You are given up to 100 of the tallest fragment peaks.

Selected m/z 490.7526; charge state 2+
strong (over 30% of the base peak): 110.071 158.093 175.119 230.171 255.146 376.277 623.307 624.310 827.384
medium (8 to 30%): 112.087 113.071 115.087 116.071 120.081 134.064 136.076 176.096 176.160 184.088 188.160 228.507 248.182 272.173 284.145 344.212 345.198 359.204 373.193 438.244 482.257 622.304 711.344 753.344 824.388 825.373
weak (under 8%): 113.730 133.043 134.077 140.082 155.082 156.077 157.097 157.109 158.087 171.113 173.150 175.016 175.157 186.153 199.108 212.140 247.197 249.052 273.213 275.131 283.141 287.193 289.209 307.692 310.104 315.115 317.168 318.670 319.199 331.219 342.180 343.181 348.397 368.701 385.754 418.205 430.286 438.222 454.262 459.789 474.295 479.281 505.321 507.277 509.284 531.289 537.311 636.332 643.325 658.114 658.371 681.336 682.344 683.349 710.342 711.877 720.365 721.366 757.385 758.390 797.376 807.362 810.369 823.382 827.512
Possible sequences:
- [TMT6plex]-GGYDSPR	95%
Mods: a TMT 6/10/11-plex tag on the N-terminus; Elemental formula: C39[13C]4H66N11[15N]O14; Calculated mass: 979.4926 Da; Mass error: -2.0 ppm; Explained intensity: 31%; Residues whose order the peaks leave open: none
Peak identities: 112.087 is immonium R-17, 136.076 is immonium Y, 157.109 is y_1-18, 158.093 is y_1-17, 175.119 is y_1, 230.171 is intact tag, 255.146 is y_2-17, 272.173 is y_2, 287.193 is b_1, 342.180 is y_3-17, 344.212 is b_2, 359.204 is y_3, 479.281 is a_3, 507.277 is b_3, 622.304 is b_4

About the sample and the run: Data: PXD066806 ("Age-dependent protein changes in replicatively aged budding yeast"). Biological source: Saccharomyces cerevisiae. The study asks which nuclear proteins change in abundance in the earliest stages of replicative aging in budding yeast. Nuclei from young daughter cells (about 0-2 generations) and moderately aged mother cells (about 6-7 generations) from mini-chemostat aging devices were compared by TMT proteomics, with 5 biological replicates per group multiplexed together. The sample: strain: BY4743 (diploid); material: isolated nuclei. The proteins had been digested by trypsin. Analysis was carried out on Q Exactive.